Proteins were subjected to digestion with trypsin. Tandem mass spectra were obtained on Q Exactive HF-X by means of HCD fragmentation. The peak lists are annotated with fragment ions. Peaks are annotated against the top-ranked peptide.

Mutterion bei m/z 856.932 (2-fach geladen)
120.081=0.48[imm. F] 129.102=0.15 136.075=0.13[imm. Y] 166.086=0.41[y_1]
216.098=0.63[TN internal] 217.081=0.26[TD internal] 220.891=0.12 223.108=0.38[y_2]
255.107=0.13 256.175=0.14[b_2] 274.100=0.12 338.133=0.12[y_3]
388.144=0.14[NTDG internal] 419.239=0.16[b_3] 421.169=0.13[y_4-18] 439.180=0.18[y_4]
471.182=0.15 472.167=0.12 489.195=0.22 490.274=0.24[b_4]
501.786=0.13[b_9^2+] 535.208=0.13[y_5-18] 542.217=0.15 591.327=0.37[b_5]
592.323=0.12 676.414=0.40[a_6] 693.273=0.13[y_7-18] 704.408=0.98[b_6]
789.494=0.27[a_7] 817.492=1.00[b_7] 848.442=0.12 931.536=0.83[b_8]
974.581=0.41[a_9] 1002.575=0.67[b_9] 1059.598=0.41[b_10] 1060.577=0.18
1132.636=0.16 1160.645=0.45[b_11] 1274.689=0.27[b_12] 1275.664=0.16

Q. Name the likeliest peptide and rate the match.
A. RVYATILNAGTNTDGF, 99%